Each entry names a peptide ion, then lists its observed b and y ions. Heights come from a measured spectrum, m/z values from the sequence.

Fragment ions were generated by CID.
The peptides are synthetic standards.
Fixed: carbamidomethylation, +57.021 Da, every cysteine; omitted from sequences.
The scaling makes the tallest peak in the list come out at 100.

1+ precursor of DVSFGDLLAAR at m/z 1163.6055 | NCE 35
	[1048.579,100] (y10)
	[543.361,47] (y5)
	[949.510,5] (y9)
	[715.410,2] (y7)
	[734.336,2] (b7)
	[847.420,2] (b8)
	[862.478,2] (y8)
	[918.457,2] (b9)
	[658.388,1] (y6)
	[989.494,1] (b10)

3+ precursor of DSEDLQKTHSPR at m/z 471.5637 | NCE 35
	[541.291,100] (y9^2+)
	[605.812,93] (y10^2+)
	[427.236,47] (y7^2+)
	[597.310,42] (y5)
	[483.778,39] (y8^2+)
	[359.204,33] (y3)
	[496.263,22] (y4)
	[175.119,20] (y1)
	[363.206,18] (y6^2+)
	[203.066,16] (b2)
	[447.136,11] (b4)
	[527.744,11] (b9^2+)
	[248.635,8] (y4^2+)
	[272.172,8] (y2)
	[649.328,8] (y11^2+)
	[299.159,7] (y5^2+)
	[725.405,5] (y6)
	[332.109,4] (b3)
	[560.220,4] (b5)
	[571.260,4] (b10^2+)
	[408.690,3] (b7^2+)
	[459.214,3] (b8^2+)
	[688.278,3] (b6)
	[917.421,3] (b8)
	[816.373,1] (b7)

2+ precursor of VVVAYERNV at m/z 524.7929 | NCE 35
	[850.442,100] (y7)
	[680.336,63] (y5)
	[425.725,56] (y7^2+)
	[751.373,56] (y6)
	[466.253,37] (b8^2+)
	[199.144,32] (b2)
	[369.250,27] (b4)
	[517.273,25] (y4)
	[298.213,23] (b3)
	[817.457,16] (b7)
	[475.259,13] (y8^2+)
	[388.230,11] (y3)
	[661.356,8] (b6)
	[931.500,8] (b8)
	[532.313,6] (b5)
	[232.129,5] (y2)
	[409.232,3] (b7^2+)
	[376.190,2] (y6^2+)
	[949.510,2] (y8)
	[340.672,1] (y5^2+)

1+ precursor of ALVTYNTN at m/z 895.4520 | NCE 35
	[763.398,100] (b7)
	[612.262,70] (y5)
	[662.351,55] (b6)
	[548.308,45] (b5)
	[711.331,29] (y6)
	[511.215,19] (y4)
	[824.415,10] (y7)
	[385.245,8] (b4)
	[348.151,6] (y3)
	[284.197,2] (b3)

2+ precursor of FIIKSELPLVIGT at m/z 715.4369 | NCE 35
	[570.855,100] (b10^2+)
	[627.397,89] (b11^2+)
	[1140.703,74] (b10)
	[831.497,71] (b7)
	[599.376,63] (y6)
	[655.908,44] (b12^2+)
	[1041.634,12] (b9)
	[290.171,9] (y3)
	[1253.787,6] (b11)
	[261.160,5] (b2)
	[502.324,5] (y5)
	[521.321,5] (b9^2+)
	[585.361,5] (y11^2+)
	[641.903,5] (y12^2+)
	[928.535,5] (y9)
	[1056.630,4] (y10)
	[1169.714,4] (y11)
	[374.244,3] (b3)
	[389.239,2] (y4)
	[464.779,1] (b8^2+)
	[589.371,1] (b5)